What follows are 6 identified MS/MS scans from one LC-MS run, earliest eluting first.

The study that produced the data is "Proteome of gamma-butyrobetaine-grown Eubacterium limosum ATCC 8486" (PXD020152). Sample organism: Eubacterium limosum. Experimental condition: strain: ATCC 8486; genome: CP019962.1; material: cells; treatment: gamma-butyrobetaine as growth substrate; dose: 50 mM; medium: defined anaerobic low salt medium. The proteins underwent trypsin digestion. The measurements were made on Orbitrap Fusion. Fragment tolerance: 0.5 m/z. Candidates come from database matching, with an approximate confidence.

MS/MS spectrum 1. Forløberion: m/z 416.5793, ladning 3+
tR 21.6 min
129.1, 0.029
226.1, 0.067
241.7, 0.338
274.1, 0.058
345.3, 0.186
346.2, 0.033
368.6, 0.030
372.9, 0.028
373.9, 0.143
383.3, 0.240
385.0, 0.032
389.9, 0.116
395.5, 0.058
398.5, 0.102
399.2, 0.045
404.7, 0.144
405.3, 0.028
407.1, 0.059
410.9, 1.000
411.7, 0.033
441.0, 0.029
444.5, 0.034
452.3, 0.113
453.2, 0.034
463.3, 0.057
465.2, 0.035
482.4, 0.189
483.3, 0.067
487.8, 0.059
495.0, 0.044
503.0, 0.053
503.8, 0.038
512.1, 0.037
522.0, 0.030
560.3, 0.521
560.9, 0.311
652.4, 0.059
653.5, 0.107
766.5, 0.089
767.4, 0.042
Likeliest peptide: KPQELGIHAVR, high, 99%
Peak assignments: [(226.1, "b2"), (241.7, "y4^2"), (345.3, "y3"), (373.9, "y10^3"), (383.3, "y7^2"), (410.9, "prec-H2O^3"), (452.3, "b8^2"), (482.4, "y4"), (487.8, "b9^2"), (560.3, "y10^2"), (652.4, "y6"), (653.5, "b6"), (766.5, "b7"), (767.4, "b7 M+1")]

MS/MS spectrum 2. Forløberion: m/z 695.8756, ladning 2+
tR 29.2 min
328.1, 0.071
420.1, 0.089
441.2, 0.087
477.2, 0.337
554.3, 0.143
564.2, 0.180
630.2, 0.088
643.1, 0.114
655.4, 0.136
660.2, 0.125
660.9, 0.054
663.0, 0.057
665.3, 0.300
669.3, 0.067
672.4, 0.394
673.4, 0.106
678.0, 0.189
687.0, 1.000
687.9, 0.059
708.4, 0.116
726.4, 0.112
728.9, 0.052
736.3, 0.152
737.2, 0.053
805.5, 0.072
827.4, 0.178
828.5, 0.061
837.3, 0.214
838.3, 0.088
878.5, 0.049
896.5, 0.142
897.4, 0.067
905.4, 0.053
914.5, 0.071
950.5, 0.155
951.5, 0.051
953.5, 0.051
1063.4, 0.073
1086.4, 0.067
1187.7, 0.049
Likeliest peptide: DIVILTATSGDTGK, high, 99%
Peak assignments: [(328.1, "b3"), (420.1, "y4"), (441.2, "b4"), (477.2, "y5"), (554.3, "b5"), (564.2, "y6"), (655.4, "b6"), (665.3, "y7"), (687.0, "prec-H2O^2"), (708.4, "b7-H2O"), (726.4, "b7"), (736.3, "y8"), (737.2, "y8 M+1"), (827.4, "b8"), (828.5, "b8 M+1"), (837.3, "y9"), (838.3, "y9 M+1"), (896.5, "b9-H2O"), (897.4, "b9-H2O M+1"), (914.5, "b9"), (950.5, "y10"), (951.5, "y10 M+1"), (953.5, "b10-H2O"), (1063.4, "y11"), (1086.4, "b11"), (1187.7, "b12")]

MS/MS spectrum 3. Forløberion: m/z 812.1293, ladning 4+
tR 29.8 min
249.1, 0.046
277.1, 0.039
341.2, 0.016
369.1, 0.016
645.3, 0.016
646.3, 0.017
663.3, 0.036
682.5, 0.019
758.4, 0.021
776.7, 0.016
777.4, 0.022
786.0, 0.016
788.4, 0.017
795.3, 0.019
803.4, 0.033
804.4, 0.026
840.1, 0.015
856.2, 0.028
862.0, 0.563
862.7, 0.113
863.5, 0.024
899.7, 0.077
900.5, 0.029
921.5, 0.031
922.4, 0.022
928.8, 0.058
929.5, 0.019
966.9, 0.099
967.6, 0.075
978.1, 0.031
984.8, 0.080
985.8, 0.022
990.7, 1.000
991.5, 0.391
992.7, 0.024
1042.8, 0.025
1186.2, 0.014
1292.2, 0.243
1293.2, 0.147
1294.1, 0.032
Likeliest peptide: YIADSIPDSSLEIYEGETHESYVEHHPK, fairly high, 90%
Peak assignments: [(249.1, "a2"), (277.1, "b2"), (663.3, "b6"), (862.0, "y22^3"), (899.7, "y23^3"), (921.5, "y15^2"), (966.9, "y25^3"), (978.1, "y16^2"), (984.8, "y26-H2O^3 or y26-NH3^3"), (990.7, "y26^3"), (1042.8, "y17^2"), (1292.2, "y22^2")]

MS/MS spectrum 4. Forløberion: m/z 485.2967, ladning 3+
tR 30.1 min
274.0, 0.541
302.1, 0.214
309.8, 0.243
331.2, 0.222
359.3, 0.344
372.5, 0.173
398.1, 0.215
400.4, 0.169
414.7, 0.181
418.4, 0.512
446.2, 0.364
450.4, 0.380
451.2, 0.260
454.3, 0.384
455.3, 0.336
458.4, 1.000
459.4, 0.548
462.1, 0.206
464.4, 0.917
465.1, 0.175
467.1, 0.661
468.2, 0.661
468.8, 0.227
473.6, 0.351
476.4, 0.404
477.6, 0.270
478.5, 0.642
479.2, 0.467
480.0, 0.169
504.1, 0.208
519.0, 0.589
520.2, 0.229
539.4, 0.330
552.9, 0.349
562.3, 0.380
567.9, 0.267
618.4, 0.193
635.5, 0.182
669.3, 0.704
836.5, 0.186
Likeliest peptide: KDLGIPLVVTSGVR, high, 99%
Peak assignments: [(274.0, "y2"), (309.8, "y6^2"), (331.2, "y3"), (359.3, "y7^2"), (464.4, "y9^2"), (468.2, "b9^2"), (479.2, "prec-H2O^3"), (519.0, "y5 or b10^2"), (562.3, "b11^2"), (618.4, "y6"), (836.5, "b8")]

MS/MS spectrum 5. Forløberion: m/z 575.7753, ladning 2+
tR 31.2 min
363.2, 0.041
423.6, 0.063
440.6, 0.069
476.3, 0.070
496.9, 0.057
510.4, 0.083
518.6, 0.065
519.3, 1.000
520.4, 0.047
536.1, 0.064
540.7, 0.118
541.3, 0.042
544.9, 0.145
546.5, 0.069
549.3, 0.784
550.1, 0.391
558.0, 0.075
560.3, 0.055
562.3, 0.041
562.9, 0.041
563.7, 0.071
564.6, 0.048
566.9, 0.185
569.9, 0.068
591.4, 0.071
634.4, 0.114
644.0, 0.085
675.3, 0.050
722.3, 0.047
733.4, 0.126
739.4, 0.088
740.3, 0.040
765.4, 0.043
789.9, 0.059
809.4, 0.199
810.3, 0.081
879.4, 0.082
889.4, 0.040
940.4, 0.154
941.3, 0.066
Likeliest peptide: IPMSMDLMGR, high, 99%
Peak assignments: [(363.2, "y3"), (476.3, "y4"), (510.4, "y9-H2O^2"), (519.3, "y9^2"), (560.3, "b5"), (566.9, "prec-H2O^2"), (591.4, "y5"), (675.3, "b6"), (722.3, "y6"), (809.4, "y7"), (810.3, "y7 M+1"), (940.4, "y8"), (941.3, "y8 M+1")]

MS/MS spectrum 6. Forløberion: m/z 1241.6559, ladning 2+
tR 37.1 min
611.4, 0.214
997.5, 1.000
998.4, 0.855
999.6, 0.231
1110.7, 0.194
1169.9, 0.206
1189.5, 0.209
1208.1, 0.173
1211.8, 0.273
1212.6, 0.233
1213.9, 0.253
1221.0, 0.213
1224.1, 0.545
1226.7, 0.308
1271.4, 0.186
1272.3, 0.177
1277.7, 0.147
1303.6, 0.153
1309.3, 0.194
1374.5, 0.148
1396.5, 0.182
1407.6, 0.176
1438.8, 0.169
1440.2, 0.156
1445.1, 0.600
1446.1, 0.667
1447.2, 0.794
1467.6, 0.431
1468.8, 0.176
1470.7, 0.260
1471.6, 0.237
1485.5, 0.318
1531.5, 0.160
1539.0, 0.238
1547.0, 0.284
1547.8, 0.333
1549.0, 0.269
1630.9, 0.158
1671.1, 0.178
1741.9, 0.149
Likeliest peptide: LEGNVIDASIGDSTLPQGINDIIK, fairly high, 90%
Peak assignments: [(997.5, "y9"), (1110.7, "y10"), (1211.8, "y11"), (1212.6, "y11 M+1"), (1271.4, "b13"), (1272.3, "b13 M+1"), (1467.6, "b15-H2O"), (1470.7, "y14"), (1471.6, "y14 M+1"), (1485.5, "b15"), (1671.1, "y16"), (1741.9, "y17")]